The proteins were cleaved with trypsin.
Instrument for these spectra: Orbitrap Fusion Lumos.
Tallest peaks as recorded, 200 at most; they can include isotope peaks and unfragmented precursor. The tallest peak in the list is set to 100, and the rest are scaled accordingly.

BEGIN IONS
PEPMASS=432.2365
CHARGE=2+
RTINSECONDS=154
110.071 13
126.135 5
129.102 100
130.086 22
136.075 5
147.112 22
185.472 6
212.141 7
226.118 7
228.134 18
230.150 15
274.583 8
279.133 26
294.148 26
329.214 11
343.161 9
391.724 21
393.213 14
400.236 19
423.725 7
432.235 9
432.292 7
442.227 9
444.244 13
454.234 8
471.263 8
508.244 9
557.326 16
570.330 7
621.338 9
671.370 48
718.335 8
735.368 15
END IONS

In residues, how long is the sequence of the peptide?
Residues: 7.

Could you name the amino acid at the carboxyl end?
K, that is, lysine.

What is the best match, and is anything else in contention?
KNLDVM[+15.9949]K
P(correct): 0.99

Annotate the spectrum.
129.102 y1-H2O | 671.370 y6-CH4SO | 294.148 y2 | 147.112 y1 | 130.086 y1-NH3 | 400.236 p-CH4SO++ | 557.326 y5-CH4SO | 735.368 y6 | 230.150 y2-CH4SO | 393.213 y3 | 444.244 y4-CH4SO | 508.244 y4 | 621.338 y5 | 343.161 int. NLD | 432.235 p++ | 442.227 int. NLDV | 454.234 b4-NH3 | 718.335 y6-NH3 | 471.263 b4 | 423.725 p-NH3++ | 570.330 b5 | 226.118 b2-NH3

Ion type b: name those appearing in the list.
b4 and b5.

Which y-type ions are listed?
y1, y2, y3, y4, y5 and y6.

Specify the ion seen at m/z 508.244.
The peak at m/z 508.244 comes from y4, that is, the last 4 residues (DVMK), charge 1+.

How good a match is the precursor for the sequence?
With a calculated m/z of 432.2364, the error comes to +0.2 ppm.